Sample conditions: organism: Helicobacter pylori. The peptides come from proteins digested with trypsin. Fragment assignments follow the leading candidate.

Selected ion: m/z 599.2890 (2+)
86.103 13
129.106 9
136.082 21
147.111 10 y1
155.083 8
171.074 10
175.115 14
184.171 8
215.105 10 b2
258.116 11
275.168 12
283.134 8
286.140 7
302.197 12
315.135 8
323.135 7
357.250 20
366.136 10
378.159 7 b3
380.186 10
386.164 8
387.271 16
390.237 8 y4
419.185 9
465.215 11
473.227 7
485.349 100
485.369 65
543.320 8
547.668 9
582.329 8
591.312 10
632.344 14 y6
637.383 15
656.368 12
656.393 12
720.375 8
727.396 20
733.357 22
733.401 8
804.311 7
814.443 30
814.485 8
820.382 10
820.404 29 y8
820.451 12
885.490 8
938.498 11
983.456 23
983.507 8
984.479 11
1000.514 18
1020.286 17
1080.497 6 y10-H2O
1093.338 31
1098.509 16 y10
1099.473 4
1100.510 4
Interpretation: VDYSTNQATAK
P(correct): 0.75
Could also be: none close